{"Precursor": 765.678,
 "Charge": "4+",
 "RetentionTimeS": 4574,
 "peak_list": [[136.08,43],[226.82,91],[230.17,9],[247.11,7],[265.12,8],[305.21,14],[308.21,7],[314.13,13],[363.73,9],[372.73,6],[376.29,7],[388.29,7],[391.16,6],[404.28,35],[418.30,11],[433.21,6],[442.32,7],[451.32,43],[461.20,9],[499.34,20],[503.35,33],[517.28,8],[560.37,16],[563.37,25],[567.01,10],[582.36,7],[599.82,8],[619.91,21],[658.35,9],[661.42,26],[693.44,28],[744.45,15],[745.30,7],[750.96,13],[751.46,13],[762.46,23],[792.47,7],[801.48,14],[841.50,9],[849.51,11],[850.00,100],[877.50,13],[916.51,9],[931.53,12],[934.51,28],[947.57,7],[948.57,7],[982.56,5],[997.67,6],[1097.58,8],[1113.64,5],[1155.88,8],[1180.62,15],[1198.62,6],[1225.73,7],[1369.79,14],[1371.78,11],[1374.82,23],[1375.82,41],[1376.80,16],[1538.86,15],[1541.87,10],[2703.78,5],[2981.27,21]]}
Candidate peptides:
1) (+304.21)-VVGTTN(+0.98)GYTYPTDFLQNK(+304.21)K(+304.21): 99%
Modified residues: a TMTpro tag on the N-terminus, deamidation on N6, a TMTpro tag on K18 and a TMTpro tag on K19; Formula: C121[13C]21H222N26[15N]6O41; Explained intensity: 62%; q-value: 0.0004; Taxon: Bdellovibrio bacteriovorus; Measured neutral mass: 3058.683 Da; Stretches of unproven order: none
Fragment ions:
ion	m/z
y1+	451.32
y2++	442.32
y3+	997.67
y3++	499.34
y4++	563.37
y5++	619.91
y6++	693.44
y7++	750.96
y8++	801.48
y9++	850.00
y9+++	567.01
y10++	931.53
b1+	404.28
b2+	503.35
b3+	560.37
b4+	661.42
b5+	762.46
b6+	877.50
b7+	934.51
b8+	1097.58
b9+	1198.62
y8-H2O++	792.47
y9-NH3++	841.50
b5-H2O+	744.45
b7-H2O+	916.51
b9-H2O+	1180.62
a1+	376.29
internal YT-H2O	247.11
internal YT	265.12
internal PTD	314.13
internal PTDF	461.20
immonium Y	136.08
cleaved tag	305.21
y7++ iso1	751.46

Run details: Digestion of the proteins employed trypsin. The data come from Orbitrap Fusion Lumos.